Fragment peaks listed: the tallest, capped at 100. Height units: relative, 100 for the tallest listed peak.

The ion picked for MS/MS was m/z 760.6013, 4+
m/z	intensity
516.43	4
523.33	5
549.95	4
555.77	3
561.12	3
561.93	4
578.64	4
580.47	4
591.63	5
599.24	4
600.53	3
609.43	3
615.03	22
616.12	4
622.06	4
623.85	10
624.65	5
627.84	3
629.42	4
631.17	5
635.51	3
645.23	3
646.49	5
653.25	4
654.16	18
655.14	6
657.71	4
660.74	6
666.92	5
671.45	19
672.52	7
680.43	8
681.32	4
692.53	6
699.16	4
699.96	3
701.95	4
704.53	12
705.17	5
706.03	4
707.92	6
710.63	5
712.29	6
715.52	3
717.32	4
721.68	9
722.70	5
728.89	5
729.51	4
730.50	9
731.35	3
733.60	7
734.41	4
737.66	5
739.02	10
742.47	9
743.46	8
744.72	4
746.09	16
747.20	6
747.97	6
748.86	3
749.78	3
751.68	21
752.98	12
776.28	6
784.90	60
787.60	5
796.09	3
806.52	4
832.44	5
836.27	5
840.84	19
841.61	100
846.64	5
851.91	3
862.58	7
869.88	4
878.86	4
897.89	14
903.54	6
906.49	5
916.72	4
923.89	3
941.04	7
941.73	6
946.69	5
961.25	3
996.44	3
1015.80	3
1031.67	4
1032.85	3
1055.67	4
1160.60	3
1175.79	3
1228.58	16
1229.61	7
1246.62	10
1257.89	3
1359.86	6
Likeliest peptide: unassigned
Precursor neutral mass: 3038.376 Da

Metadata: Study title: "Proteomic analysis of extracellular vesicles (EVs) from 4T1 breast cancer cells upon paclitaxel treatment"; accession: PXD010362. The material is from Mus musculus. The sample: strain: 4T1; material: extracellular vesicles; treatment: paclitaxel; time: 72 h; medium: EV-depleted medium with 5% FBS. The mass spectrometer used for acquisition was LTQ Orbitrap Elite. The fragment scans are low resolution (about ±0.5 m/z).